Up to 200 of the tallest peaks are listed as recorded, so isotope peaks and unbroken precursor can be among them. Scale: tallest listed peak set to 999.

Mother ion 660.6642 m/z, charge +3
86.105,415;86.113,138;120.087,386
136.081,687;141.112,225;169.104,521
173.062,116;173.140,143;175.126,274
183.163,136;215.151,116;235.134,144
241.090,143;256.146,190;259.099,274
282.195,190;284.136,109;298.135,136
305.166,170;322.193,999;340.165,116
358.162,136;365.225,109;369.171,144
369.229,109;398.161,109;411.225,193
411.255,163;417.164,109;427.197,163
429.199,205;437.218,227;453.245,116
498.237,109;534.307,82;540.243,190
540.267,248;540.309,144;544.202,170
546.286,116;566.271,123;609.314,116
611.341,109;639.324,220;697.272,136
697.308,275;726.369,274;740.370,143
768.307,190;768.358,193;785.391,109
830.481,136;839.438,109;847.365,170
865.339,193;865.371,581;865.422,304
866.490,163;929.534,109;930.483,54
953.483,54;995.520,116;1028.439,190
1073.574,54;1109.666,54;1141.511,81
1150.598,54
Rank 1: LSPAIEEVLYPAMEDFR (99%)
Monoisotopic mass: 1978.9710 Da
Explained intensity: 35%
Measured neutral mass: 1978.971 Da
Fragment ions: 175.126 = y(1); 305.166 = y(2)-NH3; 322.193 = y(2); 358.162 = int. EEV; 369.229 = b(4); 411.225 = int. PAIE; 437.218 = y(3); 540.267 = int. PAIEE; 544.202 = int. PAMED; 566.271 = y(4); 611.341 = b(6); 697.308 = y(5); 740.370 = b(7); 768.358 = y(6); 839.438 = b(8); 847.365 = y(7)-H2O; 865.371 = y(7); 1028.439 = y(8); 1141.511 = y(9)

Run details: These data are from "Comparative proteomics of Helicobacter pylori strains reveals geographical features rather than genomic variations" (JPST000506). Sample details: organism: Helicobacter pylori. The peptides result from digestion with trypsin.